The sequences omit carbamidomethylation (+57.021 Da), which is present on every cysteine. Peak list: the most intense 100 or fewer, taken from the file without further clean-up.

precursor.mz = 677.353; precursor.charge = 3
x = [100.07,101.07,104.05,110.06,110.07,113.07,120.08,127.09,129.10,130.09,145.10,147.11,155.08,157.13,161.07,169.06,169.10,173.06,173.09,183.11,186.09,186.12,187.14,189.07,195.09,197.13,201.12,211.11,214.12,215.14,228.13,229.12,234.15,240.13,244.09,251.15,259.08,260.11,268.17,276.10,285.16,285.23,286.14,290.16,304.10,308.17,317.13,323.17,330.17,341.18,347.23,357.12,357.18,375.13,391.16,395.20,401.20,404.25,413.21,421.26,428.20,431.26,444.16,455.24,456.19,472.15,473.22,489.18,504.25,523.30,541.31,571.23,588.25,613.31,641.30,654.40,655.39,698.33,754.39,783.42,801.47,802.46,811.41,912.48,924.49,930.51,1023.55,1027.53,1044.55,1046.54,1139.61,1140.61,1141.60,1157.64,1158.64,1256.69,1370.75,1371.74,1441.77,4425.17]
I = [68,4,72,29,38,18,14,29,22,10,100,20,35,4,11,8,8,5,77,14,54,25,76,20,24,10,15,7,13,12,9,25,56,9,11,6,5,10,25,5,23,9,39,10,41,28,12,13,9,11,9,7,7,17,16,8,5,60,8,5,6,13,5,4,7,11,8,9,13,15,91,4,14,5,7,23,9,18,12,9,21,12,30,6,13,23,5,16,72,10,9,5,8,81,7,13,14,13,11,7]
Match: ATLDGMANVLNEFLHGISK (99%)
Modifications: none | Molecular formula: C89H144N24O28S | Calculated mass: 2029.0303 Da | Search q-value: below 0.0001 | Source protein: Cytoplasmic filament protein A (cfpA, Q9RR47) | Location: 564-582 | Order not fixed by the main ion series: A1-T2, L3-D4, G5-A7
What each peak is: Imm-M = 104.05; Imm-H = 110.07; Imm-F = 120.08; y1-H2O = 129.10; y1-NH3 = 130.09; a2 = 145.10; y1 = 147.11; b2-H2O = 155.08; internal-GM-CO = 161.07; internal-DG = 173.06; b2 = 173.09; internal-IS-H2O = 183.11; internal-AN = 186.09; internal-NV-CO = 186.12; internal-TL-CO = 187.14; internal-GM = 189.07; internal-HG = 195.09; internal-TL-H2O = 197.13; internal-IS = 201.12; internal-NV = 214.12; internal-TL = 215.14; internal-LN = 228.13; internal-LD = 229.12; y2 = 234.15; internal-NE = 244.09; internal-LH = 251.15; internal-GMA = 260.11; b3-H2O = 268.17; internal-ANV = 285.16; internal-LDG = 286.14; internal-DGM = 304.10; internal-LHG = 308.17; internal-MAN = 317.13; internal-TLD = 330.17; y3 = 347.23; internal-LNE = 357.18; internal-DGMA = 375.13; internal-NEF = 391.16; internal-HGIS = 395.20; b4 = 401.20; y4 = 404.25; internal-LHGI = 421.26; internal-FLHG = 455.24; internal-LNEF = 504.25; y5-H2O = 523.30; y5 = 541.31; y6 = 654.40; y7 = 801.47; y8 = 930.51; y9-NH3 = 1027.53; y9 = 1044.55; y10 = 1157.64; y10 M+1 = 1158.64; y11 = 1256.69; y12 = 1370.75; y12 M+1 = 1371.74

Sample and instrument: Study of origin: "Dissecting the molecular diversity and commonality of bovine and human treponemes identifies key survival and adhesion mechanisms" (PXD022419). Experimental condition: material: cell pellet. Digestion enzyme: trypsin. Instrument | Q Exactive.